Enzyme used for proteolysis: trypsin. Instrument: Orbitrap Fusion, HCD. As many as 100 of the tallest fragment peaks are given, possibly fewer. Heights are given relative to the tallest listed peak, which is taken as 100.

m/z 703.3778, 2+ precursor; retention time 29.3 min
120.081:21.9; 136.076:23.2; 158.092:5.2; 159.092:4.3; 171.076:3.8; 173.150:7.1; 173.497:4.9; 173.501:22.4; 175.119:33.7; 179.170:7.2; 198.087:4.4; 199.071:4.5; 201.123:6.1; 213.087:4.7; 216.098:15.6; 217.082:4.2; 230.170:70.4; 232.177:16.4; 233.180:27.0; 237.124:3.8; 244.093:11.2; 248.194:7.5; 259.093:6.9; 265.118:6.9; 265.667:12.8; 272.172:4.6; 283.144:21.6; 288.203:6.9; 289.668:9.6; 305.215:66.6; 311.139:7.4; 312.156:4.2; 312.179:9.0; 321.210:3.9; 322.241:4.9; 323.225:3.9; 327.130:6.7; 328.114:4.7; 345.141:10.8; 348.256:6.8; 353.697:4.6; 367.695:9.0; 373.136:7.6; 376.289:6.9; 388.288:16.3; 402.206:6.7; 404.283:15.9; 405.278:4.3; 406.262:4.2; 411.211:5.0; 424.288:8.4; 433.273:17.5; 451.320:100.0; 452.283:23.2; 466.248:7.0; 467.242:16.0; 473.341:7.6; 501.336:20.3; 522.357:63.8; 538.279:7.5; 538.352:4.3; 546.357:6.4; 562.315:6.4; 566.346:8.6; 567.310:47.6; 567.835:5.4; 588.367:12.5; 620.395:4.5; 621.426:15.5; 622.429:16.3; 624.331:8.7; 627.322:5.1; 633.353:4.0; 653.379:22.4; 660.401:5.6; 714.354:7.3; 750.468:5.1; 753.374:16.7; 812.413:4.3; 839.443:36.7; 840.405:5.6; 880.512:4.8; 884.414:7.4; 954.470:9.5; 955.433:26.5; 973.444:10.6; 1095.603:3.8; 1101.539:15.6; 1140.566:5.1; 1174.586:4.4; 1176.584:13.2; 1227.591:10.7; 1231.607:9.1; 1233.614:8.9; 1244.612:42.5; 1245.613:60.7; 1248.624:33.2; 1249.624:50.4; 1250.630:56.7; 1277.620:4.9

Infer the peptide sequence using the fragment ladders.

The neutral mass calculated from the precursor m/z 703.3778 and charge 2+ is 1404.741 Da.

y series, C-terminal end first, starting from the mass of water plus a proton (19.018):
y1 451.320: +432.302 = K(+304.21)
y2 566.346: +115.026 = D
y3 653.379: +87.033 = S
y? 839.443: +186.064 = a gap that could be W, or A + D, or E + G
y? 954.470: +115.027 = D
Subtract the last y ion from the whole peptide (MH+): 451.28 = F with the terminal +304.21

We read the b series from the N-terminus, starting from a proton (1.007):
b1 452.283: +451.276 = F with the terminal +304.21
b2 567.310: +115.027 = D
b3 624.331: +57.021 = G
b4 753.374: +129.043 = E
b5 840.405: +87.031 = S
b6 955.433: +115.028 = D
Taking water and the last b ion from MH+ leaves 432.30 = K(+304.21)

The spectrum matches [TMTpro]-FDGESDK[TMTpro], whose calculated mass is 1404.738 Da.

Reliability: high, 99%
Matched peaks: y_1 (451.320), y_2 (566.346), y_3 (653.379), y_5 (839.443), y_6 (954.470), b_1 (452.283), b_2 (567.310), b_3 (624.331), b_4 (753.374), b_5 (840.405), b_6 (955.433), a_1 (424.288), a_5 (812.413), immonium F (120.081), cleaved tag (305.215)